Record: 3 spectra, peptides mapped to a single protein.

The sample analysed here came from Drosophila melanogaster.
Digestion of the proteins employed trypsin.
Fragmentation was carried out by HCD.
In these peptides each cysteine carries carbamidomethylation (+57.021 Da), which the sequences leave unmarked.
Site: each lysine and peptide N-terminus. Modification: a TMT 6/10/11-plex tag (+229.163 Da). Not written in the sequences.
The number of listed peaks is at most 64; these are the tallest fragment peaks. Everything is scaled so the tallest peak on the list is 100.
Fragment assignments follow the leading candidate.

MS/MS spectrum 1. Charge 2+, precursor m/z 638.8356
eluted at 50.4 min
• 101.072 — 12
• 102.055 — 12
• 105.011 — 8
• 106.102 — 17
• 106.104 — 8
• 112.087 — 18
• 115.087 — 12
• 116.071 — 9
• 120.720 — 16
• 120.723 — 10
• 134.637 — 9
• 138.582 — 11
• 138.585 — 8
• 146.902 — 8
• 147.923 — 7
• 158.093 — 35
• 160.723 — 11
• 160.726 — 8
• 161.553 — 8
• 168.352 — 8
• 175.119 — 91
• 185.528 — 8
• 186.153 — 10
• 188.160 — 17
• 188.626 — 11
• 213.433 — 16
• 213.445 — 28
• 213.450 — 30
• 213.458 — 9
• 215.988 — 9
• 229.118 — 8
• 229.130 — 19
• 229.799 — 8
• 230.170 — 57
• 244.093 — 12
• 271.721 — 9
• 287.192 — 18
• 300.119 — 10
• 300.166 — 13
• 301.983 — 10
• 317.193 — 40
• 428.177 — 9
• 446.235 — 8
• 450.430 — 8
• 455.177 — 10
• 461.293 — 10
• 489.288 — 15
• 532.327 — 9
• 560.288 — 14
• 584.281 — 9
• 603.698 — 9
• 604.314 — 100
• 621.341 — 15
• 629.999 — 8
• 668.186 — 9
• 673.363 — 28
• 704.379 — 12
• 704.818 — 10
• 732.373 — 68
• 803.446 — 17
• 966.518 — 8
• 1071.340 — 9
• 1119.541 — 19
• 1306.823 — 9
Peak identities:
101.07 Q immonium
102.06 E immonium
112.09 R-NH3 immonium
158.09 y1-NH3
175.12 y1
229.12 int. VE
229.13 y2-NH3
230.17 cleaved tag
244.09 int. DQ
287.19 b1
300.17 y3-NH3
317.19 y3
446.24 y4
461.29 a3
489.29 b3
604.31 b4
673.36 y6
704.38 a5
732.37 b5
Call: GTTDQVEAAR, almost certain

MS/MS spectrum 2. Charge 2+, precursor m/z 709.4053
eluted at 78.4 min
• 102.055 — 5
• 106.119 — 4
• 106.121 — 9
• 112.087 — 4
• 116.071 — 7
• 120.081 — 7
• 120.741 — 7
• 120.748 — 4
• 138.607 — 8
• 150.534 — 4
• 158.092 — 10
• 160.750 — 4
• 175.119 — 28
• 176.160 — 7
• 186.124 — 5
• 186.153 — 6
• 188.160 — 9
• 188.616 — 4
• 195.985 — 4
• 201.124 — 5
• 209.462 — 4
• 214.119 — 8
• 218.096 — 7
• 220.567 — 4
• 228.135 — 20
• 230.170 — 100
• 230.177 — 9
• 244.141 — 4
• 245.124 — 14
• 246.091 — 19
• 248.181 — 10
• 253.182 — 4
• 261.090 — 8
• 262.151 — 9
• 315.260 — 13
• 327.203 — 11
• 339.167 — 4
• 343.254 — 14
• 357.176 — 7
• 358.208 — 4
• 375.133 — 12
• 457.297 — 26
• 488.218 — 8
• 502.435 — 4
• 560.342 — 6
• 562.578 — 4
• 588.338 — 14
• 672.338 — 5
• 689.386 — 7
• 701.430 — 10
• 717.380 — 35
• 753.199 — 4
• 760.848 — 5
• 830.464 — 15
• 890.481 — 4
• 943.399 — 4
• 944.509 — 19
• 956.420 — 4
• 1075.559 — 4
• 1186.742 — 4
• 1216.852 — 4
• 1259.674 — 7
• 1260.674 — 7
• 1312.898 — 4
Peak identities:
102.06 E immonium
112.09 R-NH3 immonium
158.09 y1-NH3
175.12 y1
230.17 cleaved tag
244.14 y2-H2O
245.12 y2-NH3
262.15 y2
315.26 a1
327.20 int. LNV
339.17 int. ELN-H2O
343.25 b1
357.18 int. ELN
358.21 y3-NH3
375.13 int. NME
457.30 b2
488.22 int. NMEL
560.34 a3
588.34 b3
689.39 a4
701.43 y6
717.38 b4
830.46 b5
944.51 b6
1075.56 y9
Call: INMELNVISR, almost certain

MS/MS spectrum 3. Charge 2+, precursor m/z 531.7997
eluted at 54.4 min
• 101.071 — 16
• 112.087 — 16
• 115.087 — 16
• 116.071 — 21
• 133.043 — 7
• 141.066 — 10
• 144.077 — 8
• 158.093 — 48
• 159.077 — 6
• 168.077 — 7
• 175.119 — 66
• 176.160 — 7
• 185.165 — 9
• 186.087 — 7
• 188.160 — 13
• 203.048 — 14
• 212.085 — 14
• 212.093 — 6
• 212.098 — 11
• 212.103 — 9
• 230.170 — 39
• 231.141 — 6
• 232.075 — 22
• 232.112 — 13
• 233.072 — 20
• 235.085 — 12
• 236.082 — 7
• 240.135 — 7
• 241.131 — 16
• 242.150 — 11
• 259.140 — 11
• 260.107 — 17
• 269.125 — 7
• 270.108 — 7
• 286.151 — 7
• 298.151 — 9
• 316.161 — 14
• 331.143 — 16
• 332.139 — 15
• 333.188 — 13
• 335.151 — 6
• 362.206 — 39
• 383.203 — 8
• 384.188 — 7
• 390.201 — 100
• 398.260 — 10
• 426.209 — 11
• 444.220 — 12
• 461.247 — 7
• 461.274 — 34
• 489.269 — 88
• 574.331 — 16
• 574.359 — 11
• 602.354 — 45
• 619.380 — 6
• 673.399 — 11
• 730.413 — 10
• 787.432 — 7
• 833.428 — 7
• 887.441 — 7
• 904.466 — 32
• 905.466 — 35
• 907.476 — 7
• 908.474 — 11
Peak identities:
101.07 Q immonium
112.09 R-NH3 immonium
133.04 C(cam) immonium
141.07 int. GT-H2O
158.09 y1-NH3
159.08 int. GT
175.12 y1
186.09 int. QG
230.17 cleaved tag
242.15 int. IQ
259.14 y2-NH3
316.16 y3-NH3
333.19 y3
362.21 a1
390.20 b1
444.22 y4-NH3
461.25 y4
461.27 a2
489.27 b2
574.33 y5
574.36 a3
602.35 b3
673.40 y6
730.41 b4
787.43 b5
Call: CVIQGTR, almost certain

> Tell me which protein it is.
EG:EG0003.2 protein (Fbgn0014870;psi protein) (Psi, O96828).

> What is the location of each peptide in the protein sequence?
CVIQGTR (377-383), GTTDQVEAAR (488-497), INMELNVISR (504-513).

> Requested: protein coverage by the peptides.
A total of 27 of 806 residues (3%).